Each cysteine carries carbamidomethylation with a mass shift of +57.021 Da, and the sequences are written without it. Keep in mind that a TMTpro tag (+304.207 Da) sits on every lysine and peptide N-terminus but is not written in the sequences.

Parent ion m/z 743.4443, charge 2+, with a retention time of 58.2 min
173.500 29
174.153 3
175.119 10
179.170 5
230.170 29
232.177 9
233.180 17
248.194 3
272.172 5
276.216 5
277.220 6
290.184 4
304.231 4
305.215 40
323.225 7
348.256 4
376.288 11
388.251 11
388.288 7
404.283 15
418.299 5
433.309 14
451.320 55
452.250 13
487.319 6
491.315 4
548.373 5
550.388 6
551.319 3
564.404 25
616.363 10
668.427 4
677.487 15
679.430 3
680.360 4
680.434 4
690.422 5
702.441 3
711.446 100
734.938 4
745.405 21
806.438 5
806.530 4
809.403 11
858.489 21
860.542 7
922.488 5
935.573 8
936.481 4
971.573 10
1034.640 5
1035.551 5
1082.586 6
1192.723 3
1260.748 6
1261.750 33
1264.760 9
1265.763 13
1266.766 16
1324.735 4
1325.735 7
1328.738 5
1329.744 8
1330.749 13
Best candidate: M[Oxidation]VEEILK
Confidence: firm, 99%
Lower-ranked matches: none
Elemental formula: C54[13C]14H118N10[15N]4O19S
Calculated mass: 1484.8769 Da
Mass error: -2.0 ppm
Backbone bonds with an ion: 6 of 6
Measured neutral mass: 1484.874 Da
Residues the ladder does not order: none
Annotated peaks:
- 711.446: precursor-CH4SO^2
- 451.320: y1
- 305.215: intact tag
- 564.404: y2
- 745.405: b4-CH4SO
- 858.489: b5-CH4SO
- 677.487: y3
- 433.309: y1-H2O
- 452.250: b1
- 809.403: b4
- 971.573: b6-CH4SO
- 616.363: b3-CH4SO
- 935.573: y5
- 487.319: b2-CH4SO
- 922.488: b5
- 1034.640: y6
- 806.530: y4
- 680.360: b3
- 734.938: precursor-NH3^2
- 551.319: b2

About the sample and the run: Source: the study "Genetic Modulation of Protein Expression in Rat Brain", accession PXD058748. The specimen is from Rattus norvegicus. Sample conditions: material: whole brain. Protease: trypsin. The spectra come from Orbitrap Fusion, and fragmentation was by HCD.